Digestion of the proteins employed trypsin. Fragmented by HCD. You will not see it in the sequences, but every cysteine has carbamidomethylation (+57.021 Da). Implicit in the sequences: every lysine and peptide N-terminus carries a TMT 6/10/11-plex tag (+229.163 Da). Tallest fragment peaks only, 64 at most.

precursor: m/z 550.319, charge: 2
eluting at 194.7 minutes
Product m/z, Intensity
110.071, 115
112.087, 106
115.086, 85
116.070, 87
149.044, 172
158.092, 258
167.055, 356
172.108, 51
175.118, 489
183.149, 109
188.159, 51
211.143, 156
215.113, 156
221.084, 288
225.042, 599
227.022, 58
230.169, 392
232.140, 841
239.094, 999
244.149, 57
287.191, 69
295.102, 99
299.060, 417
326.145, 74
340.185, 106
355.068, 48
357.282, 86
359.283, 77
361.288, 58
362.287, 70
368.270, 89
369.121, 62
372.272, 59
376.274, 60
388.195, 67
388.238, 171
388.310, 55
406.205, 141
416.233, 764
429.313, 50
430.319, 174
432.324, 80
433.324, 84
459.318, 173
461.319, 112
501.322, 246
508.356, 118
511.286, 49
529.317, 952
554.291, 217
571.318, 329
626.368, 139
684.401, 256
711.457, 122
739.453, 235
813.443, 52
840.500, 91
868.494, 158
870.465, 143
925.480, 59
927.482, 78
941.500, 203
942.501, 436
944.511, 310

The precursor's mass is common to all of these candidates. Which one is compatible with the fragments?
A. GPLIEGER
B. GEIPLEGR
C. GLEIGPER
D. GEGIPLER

Which one? B, GEIPLEGR.

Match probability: 0.99
Matched peaks: imm. R-NH3 112.087; y1-NH3 158.092; y1 175.118; internal IP-CO 183.149; internal IP 211.143; y2-NH3 215.113; intact tag 230.169; y2 232.140; b1 287.191; internal EIP 340.185; a2 388.238; b2 416.233; a3 501.322; b3 529.317; y5-NH3 554.291; y5 571.318; b4 626.368; y6 684.401; a5 711.457; b5 739.453; y7 813.443; a6 840.500; b6 868.494